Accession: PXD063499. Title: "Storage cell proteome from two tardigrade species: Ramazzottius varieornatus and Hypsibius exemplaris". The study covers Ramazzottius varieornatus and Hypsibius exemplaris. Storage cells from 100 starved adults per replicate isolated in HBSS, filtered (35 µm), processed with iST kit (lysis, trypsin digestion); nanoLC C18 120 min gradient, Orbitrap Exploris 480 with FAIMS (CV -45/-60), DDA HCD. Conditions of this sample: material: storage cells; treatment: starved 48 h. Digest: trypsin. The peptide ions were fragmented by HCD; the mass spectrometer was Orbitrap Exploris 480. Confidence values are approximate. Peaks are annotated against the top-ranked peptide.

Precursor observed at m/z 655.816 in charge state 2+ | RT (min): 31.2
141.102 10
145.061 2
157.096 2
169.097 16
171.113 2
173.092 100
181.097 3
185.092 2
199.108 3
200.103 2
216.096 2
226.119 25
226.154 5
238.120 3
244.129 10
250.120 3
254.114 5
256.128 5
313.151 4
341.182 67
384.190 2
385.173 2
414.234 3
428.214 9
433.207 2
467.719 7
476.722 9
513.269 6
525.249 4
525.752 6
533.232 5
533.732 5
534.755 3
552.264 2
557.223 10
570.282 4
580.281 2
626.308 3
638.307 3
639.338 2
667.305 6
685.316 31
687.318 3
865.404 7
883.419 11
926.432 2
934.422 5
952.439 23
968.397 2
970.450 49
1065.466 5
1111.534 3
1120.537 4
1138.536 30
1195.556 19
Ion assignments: 141.102 int. PA-28, 157.096 int. SP-28, 169.097 int. PA, 171.113 int. PT-28, 173.092 y2, 181.097 int. PT-18, 185.092 int. SP, 199.108 int. PT, 226.119 y3-18, 226.154 b2, 238.120 int. SPA-18, 244.129 y3, 256.128 int. SPA, 313.151 int. SPAG, 341.182 y4, 385.173 int. PTAD, 428.214 y5, 433.207 b9-18^2, 476.722 b10-18^2, 513.269 b5, 525.249 b11-18^2, 557.223 int. PTADGD, 570.282 b6, 626.308 y7, 667.305 b7-18, 685.316 b7, 865.404 b9-18, 883.419 b9, 952.439 b10-18, 970.450 b10, 1120.537 b12-18, 1138.536 b12, 1195.556 b13
Match: KPTADGDPTSPAGP [high]
Modified residues: none | Molecular formula: C55H87N15O22 | Monoisotopic mass: 1309.6150 Da | Explained intensity: 86% | Bond coverage: 9 of 13 | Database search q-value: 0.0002 | Source protein: Uncharacterized protein (RvY_14833-1, A0A1D1VUF8) | Observed mass: 1309.617 Da | Residues the ladder does not order: K1-P2, T3-D5, P8-T9